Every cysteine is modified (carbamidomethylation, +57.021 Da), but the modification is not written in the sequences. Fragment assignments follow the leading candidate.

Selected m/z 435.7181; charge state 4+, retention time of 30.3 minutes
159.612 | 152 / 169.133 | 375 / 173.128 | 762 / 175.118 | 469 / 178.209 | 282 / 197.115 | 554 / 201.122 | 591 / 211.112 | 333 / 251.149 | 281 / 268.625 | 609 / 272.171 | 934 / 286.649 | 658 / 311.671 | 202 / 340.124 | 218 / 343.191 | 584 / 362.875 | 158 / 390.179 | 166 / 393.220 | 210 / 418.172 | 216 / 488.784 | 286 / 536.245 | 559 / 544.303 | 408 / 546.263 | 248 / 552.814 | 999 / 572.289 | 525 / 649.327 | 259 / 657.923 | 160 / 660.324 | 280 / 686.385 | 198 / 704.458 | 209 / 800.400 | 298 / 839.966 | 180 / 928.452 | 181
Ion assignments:
* 169.133 = a2
* 175.118 = y1
* 211.112 = b4 2+
* 251.149 = internal LH
* 268.625 = b5 2+
* 272.171 = y2
* 286.649 = y4 2+
* 340.124 = internal SHD
* 343.191 = y5 2+
* 536.245 = b5
* 546.263 = y8 2+
* 572.289 = y4
* 649.327 = b6
* 660.324 = y10 2+
* 800.400 = y6
* 928.452 = y7
Ranking:
* PVSHDLYQDLHYPR	0.99
Modifications: none
Chemical formula: C79H114N22O23
Calculated mass: 1738.8427 Da
Error: +0.3 ppm
Explained intensity: 54%
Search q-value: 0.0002
Neutral mass: 1738.843 Da

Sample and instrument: Digestion enzyme: trypsin. Instrument and fragmentation method: Orbitrap Fusion Lumos, HCD.